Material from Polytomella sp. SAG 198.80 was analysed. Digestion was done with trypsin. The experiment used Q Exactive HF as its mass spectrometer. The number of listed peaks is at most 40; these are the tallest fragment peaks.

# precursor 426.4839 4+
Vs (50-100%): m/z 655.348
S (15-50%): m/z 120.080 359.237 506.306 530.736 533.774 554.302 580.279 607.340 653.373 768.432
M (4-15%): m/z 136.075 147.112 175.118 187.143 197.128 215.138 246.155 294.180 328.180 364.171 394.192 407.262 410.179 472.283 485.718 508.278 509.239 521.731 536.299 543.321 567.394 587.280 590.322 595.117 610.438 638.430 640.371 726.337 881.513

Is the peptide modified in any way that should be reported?
None to report.

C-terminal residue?
R, that is, arginine.

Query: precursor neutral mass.
The value is 1701.906 Da, the product of (m/z − 1.00728) and 4.

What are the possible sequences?
  GTNHVAIELITEHIR	99%

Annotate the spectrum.
175.118 y1, 554.302 y4, 655.348 y5, 328.180 y5^2, 768.432 y6, 881.513 y7, 410.179 b4, 509.239 b5, 580.279 b6

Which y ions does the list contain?
y1, y4, y5, y6 and y7.

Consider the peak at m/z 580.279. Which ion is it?
The signal at m/z 580.279 is annotated b6: the first 6 residues (GTNHVA), charge 1+.